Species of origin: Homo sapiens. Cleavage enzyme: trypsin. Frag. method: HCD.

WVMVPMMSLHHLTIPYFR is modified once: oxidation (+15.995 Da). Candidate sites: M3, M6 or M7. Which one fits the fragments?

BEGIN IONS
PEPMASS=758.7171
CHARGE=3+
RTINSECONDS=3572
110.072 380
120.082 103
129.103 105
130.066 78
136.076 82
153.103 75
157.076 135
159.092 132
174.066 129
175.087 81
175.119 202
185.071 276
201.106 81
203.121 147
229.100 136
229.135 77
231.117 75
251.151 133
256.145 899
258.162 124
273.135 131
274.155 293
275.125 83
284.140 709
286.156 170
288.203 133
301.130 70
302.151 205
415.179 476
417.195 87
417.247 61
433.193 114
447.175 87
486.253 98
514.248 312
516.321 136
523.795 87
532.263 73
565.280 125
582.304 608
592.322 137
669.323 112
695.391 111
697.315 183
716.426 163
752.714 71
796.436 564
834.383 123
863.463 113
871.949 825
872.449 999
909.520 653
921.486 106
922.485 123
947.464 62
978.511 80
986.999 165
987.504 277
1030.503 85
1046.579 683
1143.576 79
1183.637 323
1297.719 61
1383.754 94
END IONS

The peptide is WVM(ox)VPMMSLHHLTIPYFR, with the modification on M3. On the basis of b3 at 433.193, y14^2 at 871.949 and y15^2 at 921.486, the site that fits is M3, not M6. It is M3, and not M7, that fits b3 at 433.193, y14^2 at 871.949 and y15^2 at 921.486.

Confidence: 0.98
Assigned peaks:
mz,ion
872.449,y14^2 M+1
871.949,y14^2
1046.579,y8
909.520,y7
582.304,y4
796.436,y6
415.179,b3-H2O
110.072,imm(H)
1183.637,y9
514.248,b4-H2O
175.119,y1
697.315,int(PMMSLH)
286.156,b2
592.322,y9^2
229.100,int(PM)
251.151,int(LH)
159.092,imm(W)
565.280,y4-NH3
258.162,a2
433.193,b3
695.391,y5
921.486,y15^2
120.082,imm(F)
1383.754,y11
447.175,int(PMMS)
523.795,y8^2
275.125,int(HH)
136.076,imm(Y)
201.106,int(PM-CO)
532.263,b4
752.714,precursor-H2O^3